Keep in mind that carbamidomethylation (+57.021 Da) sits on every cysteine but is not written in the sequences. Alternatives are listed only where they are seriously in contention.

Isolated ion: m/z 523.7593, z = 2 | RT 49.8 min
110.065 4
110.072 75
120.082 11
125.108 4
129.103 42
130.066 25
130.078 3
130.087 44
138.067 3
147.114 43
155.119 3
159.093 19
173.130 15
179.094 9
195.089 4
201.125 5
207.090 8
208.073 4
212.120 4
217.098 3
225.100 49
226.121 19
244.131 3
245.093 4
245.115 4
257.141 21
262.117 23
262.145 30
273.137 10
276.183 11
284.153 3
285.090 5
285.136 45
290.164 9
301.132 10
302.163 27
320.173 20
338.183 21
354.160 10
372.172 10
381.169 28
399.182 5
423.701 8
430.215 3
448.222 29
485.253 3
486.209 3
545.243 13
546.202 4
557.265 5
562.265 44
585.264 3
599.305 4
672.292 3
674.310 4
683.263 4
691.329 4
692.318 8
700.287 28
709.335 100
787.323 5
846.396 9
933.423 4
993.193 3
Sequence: LSHFNWDK
How sure: near certain
Not ruled out: none found
Modified residues: none; Mass error: +5.6 ppm; Bonds covered: 7 of 7; Species: Homo sapiens
Annotation: 709.335 -> y5, 110.072 -> imm H, 225.100 -> internal SH, 285.136 -> internal HF, 562.265 -> y4, 130.087 -> y1-NH3, 147.114 -> y1, 129.103 -> y1-H2O, 262.145 -> y2, 448.222 -> y3, 257.141 -> internal HF-CO, 338.183 -> b3, 320.173 -> b3-H2O, 159.093 -> imm W, 173.130 -> a2, 545.243 -> y4-NH3, 120.082 -> imm F, 273.137 -> internal NW-CO, 301.132 -> internal NW, 846.396 -> y6, 207.090 -> internal SH-H2O, 692.318 -> y5-NH3, 423.701 -> y6^2+, 399.182 -> internal HFN, 201.125 -> b2, 933.423 -> y7, 245.115 -> y2-NH3, 691.329 -> y5-H2O, 599.305 -> b5, 244.131 -> y2-H2O, 430.215 -> y3-H2O, 485.253 -> b4, 486.209 -> internal SHFN, 585.264 -> internal HFNW

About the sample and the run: Source species: Homo sapiens. Fragmentation was carried out by HCD.